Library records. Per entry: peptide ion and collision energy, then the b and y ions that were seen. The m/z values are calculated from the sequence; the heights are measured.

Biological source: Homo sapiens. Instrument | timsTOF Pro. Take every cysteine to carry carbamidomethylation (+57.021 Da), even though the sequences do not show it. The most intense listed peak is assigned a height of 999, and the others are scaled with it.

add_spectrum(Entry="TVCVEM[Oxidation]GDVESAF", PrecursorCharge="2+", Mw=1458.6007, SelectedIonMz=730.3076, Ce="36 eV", peak_list={
    361.154: (999, "b(3)"),
    324.155: (991, "y(3)"),
    589.265: (974, "b(5)"),
    736.300: (899, "b(6)"),
    667.293: (733, "y(6)"),
    793.322: (649, "b(7)"),
    1136.460: (608, "b(10)"),
    1007.417: (575, "b(9)"),
    908.349: (541, "b(8)"),
    552.266: (533, "y(5)"),
    871.350: (533, "y(8)")
})

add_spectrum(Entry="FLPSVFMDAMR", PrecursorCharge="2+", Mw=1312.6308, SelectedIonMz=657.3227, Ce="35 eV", peak_list={
    869.401: (999, "y(7)"),
    770.332: (820, "y(6)"),
    261.160: (741, "b(2)"),
    623.264: (635, "y(5)"),
    956.433: (609, "y(8)"),
    377.197: (602, "y(3)"),
    492.223: (522, "y(4)"),
    1053.486: (509, "y(9)")
})

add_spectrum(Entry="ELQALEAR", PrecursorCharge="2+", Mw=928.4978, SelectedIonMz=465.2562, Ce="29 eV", peak_list={
    488.283: (999, "y(4)"),
    559.320: (979, "y(5)"),
    687.378: (809, "y(6)"),
    371.193: (707, "b(3)"),
    375.199: (609, "y(3)"),
    800.462: (263, "y(7)")
})

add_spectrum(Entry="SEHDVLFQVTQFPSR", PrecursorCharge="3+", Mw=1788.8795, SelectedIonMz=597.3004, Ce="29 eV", peak_list={
    834.447: (999, "y(7)"),
    506.272: (818, "y(4)"),
    469.168: (685, "b(4)"),
    568.236: (677, "b(5)"),
    962.505: (660, "y(8)"),
    359.204: (627, "y(3)"),
    354.141: (595, "b(3)"),
    528.261: (595, "b(9)(2+)"),
    681.320: (578, "b(6)"),
    956.447: (545, "b(8)"),
    735.378: (537, "y(6)"),
    634.331: (512, "y(5)"),
    828.389: (396, "b(7)")
})

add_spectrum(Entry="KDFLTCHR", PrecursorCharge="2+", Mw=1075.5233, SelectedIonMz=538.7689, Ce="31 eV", peak_list={
    948.436: (999, "y(7)"),
    504.282: (602, "b(4)"),
    605.329: (500, "b(5)"),
    686.340: (493, "y(5)"),
    573.256: (486, "y(4)"),
    833.409: (486, "y(6)")
})